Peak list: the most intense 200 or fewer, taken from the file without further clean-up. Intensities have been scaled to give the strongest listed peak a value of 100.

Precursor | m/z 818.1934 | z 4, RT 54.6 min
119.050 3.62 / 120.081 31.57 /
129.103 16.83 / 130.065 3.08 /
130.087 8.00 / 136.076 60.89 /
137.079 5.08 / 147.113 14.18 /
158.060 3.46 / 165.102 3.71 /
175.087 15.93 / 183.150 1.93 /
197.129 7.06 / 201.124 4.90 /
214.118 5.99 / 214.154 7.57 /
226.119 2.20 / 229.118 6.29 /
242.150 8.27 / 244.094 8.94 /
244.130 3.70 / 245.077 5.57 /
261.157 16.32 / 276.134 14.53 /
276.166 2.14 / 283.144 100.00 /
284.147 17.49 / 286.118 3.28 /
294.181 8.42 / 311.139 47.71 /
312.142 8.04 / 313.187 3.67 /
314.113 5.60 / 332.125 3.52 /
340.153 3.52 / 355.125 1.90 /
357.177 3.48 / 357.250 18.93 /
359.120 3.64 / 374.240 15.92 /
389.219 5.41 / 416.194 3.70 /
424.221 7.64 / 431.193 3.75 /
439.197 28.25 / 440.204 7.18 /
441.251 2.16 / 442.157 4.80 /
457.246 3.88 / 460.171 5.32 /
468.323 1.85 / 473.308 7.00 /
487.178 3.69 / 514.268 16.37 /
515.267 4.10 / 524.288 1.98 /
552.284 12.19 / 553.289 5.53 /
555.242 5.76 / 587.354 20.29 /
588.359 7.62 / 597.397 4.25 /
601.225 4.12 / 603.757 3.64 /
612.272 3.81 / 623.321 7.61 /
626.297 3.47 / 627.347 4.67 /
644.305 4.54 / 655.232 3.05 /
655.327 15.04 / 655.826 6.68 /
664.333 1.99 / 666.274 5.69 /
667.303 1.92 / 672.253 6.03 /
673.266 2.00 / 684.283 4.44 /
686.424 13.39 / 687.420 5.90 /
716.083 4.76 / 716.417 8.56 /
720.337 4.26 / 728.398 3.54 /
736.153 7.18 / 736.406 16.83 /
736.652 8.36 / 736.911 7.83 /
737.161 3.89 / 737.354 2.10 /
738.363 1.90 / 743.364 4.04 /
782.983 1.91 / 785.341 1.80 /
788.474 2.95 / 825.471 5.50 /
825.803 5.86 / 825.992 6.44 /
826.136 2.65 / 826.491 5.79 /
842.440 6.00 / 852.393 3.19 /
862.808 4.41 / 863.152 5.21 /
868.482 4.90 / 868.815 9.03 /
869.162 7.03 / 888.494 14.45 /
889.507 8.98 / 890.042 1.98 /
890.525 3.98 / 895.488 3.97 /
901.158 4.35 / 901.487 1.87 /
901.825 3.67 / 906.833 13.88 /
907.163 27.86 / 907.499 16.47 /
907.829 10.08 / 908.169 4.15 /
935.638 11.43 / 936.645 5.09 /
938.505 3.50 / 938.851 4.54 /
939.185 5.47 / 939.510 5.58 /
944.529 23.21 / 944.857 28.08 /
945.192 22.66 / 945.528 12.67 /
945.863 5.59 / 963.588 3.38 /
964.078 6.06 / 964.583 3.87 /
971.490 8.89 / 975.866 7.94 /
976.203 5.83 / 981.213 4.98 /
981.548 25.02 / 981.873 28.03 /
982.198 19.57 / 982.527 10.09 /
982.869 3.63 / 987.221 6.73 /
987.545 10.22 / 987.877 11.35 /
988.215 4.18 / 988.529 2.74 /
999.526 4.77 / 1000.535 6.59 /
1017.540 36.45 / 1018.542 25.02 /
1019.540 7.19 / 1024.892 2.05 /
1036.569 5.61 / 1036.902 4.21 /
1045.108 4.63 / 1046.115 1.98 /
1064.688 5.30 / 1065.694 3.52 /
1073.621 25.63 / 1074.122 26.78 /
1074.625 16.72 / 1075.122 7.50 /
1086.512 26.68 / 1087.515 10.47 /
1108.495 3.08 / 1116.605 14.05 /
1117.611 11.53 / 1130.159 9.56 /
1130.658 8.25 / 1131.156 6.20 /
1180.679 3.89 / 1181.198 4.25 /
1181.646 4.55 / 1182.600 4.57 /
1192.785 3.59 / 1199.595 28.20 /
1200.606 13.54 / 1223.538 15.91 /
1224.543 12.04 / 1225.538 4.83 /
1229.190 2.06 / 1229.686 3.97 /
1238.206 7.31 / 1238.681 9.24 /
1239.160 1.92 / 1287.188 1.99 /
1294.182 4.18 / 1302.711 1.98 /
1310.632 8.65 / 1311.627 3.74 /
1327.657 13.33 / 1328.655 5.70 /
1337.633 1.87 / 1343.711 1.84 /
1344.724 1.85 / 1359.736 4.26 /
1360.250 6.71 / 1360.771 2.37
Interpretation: YFQLDENTIGYFKSELEKEPLRVIPLK - 99%
Modifications: none
Species: Homo sapiens
Observed mass: 3268.744 Da
Fragment assignments: 283.144 -> a2; 136.076 -> Imm-Y; 311.139 -> b2; 120.081 -> Imm-F; 439.197 -> b3; 944.857 -> y24 3+ iso1; 907.163 -> y23 3+ iso1; 1074.122 -> y18 2+ iso1; 1073.621 -> y18 2+; 944.529 -> y24 3+; 945.192 -> y24 3+ iso2; 357.250 -> y3; 284.147 -> a2 iso1; 129.103 -> y1-H2O; 1074.625 -> y18 2+ iso2; 907.499 -> y23 3+ iso2; 147.113 -> y1; 906.833 -> y23 3+; 945.528 -> y24 3+ iso3; 552.284 -> b4; 935.638 -> y8; 907.829 -> y23 3+ iso3; 1130.159 -> y19 2+; 868.815 -> y22 3+ iso1; 716.417 -> y18 3+ iso1; 1130.658 -> y19 2+ iso1; 312.142 -> b2 iso1; 130.087 -> y1-NH3; 1075.122 -> y18 2+ iso3; 440.204 -> b3 iso1; 987.221 -> y25 3+; 825.992 -> y14 2+; 1131.156 -> y19 2+ iso2; 825.803 -> y21 3+ iso1; 826.491 -> y14 2+ iso1; 553.289 -> b4 iso1; 825.471 -> y21 3+; 389.219 -> int. FQL; 460.171 -> int. DENT; 1064.688 -> y9; 936.645 -> y8 iso1; 137.079 -> Imm-Y iso1; 868.482 -> y22 3+; 716.083 -> y18 3+; 1045.108 -> y17 2+; 1359.736 -> y23 2+; 1229.686 -> y21-NH3 2+ iso1; 1180.679 -> y20 2+; 359.120 -> int. DEN; 1192.785 -> y10; 1065.694 -> y9 iso1; 357.177 -> int. QLD; 963.588 -> y16 2+; 826.136 -> y21 3+ iso2; 1229.190 -> y21-NH3 2+; 890.042 -> y15 2+; 524.288 -> a4; 667.303 -> b5; 468.323 -> y8 2+

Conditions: Sampled organism(s): Homo sapiens. Enzymatic digestion was performed using trypsin. These are HCD spectra.